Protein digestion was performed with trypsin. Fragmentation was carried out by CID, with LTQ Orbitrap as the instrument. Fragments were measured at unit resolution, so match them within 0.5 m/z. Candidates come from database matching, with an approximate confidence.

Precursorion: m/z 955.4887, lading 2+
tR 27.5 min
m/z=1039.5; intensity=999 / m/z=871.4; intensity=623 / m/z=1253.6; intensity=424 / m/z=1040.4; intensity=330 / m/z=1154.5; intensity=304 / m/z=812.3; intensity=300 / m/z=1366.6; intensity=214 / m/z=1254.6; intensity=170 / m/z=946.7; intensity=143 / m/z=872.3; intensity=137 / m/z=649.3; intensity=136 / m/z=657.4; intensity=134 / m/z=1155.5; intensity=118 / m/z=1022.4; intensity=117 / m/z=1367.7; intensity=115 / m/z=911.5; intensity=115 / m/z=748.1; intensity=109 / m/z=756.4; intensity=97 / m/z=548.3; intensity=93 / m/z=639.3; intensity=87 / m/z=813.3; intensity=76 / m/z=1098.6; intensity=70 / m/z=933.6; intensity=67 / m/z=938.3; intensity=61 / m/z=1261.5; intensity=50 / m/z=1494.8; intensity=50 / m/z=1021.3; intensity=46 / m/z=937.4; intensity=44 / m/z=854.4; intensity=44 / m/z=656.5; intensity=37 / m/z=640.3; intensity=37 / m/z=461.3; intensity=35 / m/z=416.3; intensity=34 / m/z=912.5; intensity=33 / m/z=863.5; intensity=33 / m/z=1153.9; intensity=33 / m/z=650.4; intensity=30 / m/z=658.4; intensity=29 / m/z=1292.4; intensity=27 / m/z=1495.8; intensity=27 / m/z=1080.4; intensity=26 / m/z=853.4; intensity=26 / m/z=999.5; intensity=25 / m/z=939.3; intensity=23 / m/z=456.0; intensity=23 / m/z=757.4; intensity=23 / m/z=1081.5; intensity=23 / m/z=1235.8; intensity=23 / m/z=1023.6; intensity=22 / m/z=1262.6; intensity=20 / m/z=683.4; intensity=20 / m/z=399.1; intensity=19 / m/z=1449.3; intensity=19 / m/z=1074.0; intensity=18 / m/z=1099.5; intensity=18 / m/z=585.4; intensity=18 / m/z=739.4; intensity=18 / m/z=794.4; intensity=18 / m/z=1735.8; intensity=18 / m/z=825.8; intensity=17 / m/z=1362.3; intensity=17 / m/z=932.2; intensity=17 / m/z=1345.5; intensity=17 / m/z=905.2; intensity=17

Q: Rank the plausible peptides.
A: TNAEKIVDQVYTSSAQR (prob. 0.99)

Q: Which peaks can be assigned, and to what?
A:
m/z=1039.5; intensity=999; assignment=y9 / m/z=871.4; intensity=623; assignment=b8 / m/z=1253.6; intensity=424; assignment=y11 / m/z=1040.4; intensity=330; assignment=y9 M+1 / m/z=1154.5; intensity=304; assignment=y10 / m/z=812.3; intensity=300; assignment=y7 / m/z=1366.6; intensity=214; assignment=y12 / m/z=1254.6; intensity=170; assignment=y11 M+1 / m/z=946.7; intensity=143; assignment=p-H2O(2+) / m/z=872.3; intensity=137; assignment=b8 M+1 / m/z=649.3; intensity=136; assignment=y6 / m/z=657.4; intensity=134; assignment=b6 / m/z=1155.5; intensity=118; assignment=y10 M+1 / m/z=1022.4; intensity=117; assignment=y9-NH3 / m/z=1367.7; intensity=115; assignment=y12 M+1 / m/z=911.5; intensity=115; assignment=y8 / m/z=748.1; intensity=109; assignment=y13(2+) / m/z=756.4; intensity=97; assignment=b7 / m/z=548.3; intensity=93; assignment=y5 / m/z=639.3; intensity=87; assignment=b6-H2O / m/z=813.3; intensity=76; assignment=y7 M+1 / m/z=1098.6; intensity=70; assignment=b10 / m/z=933.6; intensity=67; assignment=n/a / m/z=938.3; intensity=61; assignment=n/a / m/z=1261.5; intensity=50; assignment=b11 / m/z=1494.8; intensity=50; assignment=y13 / m/z=1021.3; intensity=46; assignment=y9-H2O / m/z=937.4; intensity=44; assignment=n/a / m/z=854.4; intensity=44; assignment=b8-NH3 / m/z=656.5; intensity=37; assignment=n/a / m/z=640.3; intensity=37; assignment=n/a / m/z=461.3; intensity=35; assignment=y4 / m/z=416.3; intensity=34; assignment=b4 / m/z=912.5; intensity=33; assignment=y8 M+1 / m/z=863.5; intensity=33; assignment=n/a / m/z=1153.9; intensity=33; assignment=n/a / m/z=650.4; intensity=30; assignment=y6 M+1 / m/z=658.4; intensity=29; assignment=b6 M+1 / m/z=1292.4; intensity=27; assignment=n/a / m/z=1495.8; intensity=27; assignment=y13 M+1 / m/z=1080.4; intensity=26; assignment=b10-H2O / m/z=853.4; intensity=26; assignment=b8-H2O / m/z=999.5; intensity=25; assignment=b9 / m/z=939.3; intensity=23; assignment=n/a / m/z=456.0; intensity=23; assignment=n/a / m/z=757.4; intensity=23; assignment=b7 M+1 / m/z=1081.5; intensity=23; assignment=n/a / m/z=1235.8; intensity=23; assignment=n/a / m/z=1023.6; intensity=22; assignment=y9-NH3 M+1 / m/z=1262.6; intensity=20; assignment=b11 M+1 / m/z=683.4; intensity=20; assignment=n/a / m/z=399.1; intensity=19; assignment=b4-NH3 / m/z=1449.3; intensity=19; assignment=n/a / m/z=1074.0; intensity=18; assignment=n/a / m/z=1099.5; intensity=18; assignment=b10 M+1 / m/z=585.4; intensity=18; assignment=n/a / m/z=739.4; intensity=18; assignment=b7-NH3 / m/z=794.4; intensity=18; assignment=n/a / m/z=1735.8; intensity=18; assignment=b16 / m/z=825.8; intensity=17; assignment=n/a / m/z=1362.3; intensity=17; assignment=n/a / m/z=932.2; intensity=17; assignment=n/a / m/z=1345.5; intensity=17; assignment=n/a / m/z=905.2; intensity=17; assignment=n/a

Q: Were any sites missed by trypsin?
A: 1, after K5.